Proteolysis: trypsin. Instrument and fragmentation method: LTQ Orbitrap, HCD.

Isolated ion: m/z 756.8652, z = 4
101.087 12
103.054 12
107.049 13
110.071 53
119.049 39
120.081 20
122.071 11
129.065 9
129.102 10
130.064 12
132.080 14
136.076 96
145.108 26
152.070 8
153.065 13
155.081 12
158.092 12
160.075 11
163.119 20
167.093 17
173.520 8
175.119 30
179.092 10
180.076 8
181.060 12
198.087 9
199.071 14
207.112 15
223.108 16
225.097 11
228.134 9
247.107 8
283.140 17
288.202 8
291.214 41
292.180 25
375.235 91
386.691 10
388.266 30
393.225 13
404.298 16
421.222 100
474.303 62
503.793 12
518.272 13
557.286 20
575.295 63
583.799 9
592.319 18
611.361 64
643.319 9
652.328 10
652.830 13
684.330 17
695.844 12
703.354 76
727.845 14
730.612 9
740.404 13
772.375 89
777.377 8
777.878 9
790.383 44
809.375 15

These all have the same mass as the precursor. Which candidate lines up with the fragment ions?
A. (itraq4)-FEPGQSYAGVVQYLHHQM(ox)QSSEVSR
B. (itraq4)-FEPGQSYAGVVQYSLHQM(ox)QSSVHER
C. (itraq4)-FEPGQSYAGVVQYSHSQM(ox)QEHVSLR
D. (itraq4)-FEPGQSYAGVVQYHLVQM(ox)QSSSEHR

C fits best. b and y ions matched: 9 for A, 10 for B, 15 for C and 9 for D.

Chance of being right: 99%
Marked peaks: 421.222 [b2]; 136.076 [Imm-Y]; 375.235 [y3]; 772.375 [b6-H2O]; 703.354 [b5]; 611.361 [y5]; 575.295 [b4]; 474.303 [y4]; 110.071 [Imm-H]; 790.383 [b6]; 175.119 [y1]; 145.108 [tag ion]; 292.180 [b1]; 120.081 [Imm-F]; 557.286 [b4-H2O]; 684.330 [y11++]; 283.140 [internal PGQ]; 809.375 [y13++]; 727.845 [y12++]; 393.225 [a2]; 518.272 [b3]; 740.404 [y6]; 652.830 [y11-CH4SO++ iso1]; 158.092 [y1-NH3]; 155.081 [internal PG]; 695.844 [y12-CH4SO++]; 225.097 [internal SH]; 652.328 [y11-CH4SO++]; 129.065 [internal AG]; 228.134 [internal VQ]; 777.878 [y13-CH4SO++ iso1]; 288.202 [y2]; 777.377 [y13-CH4SO++]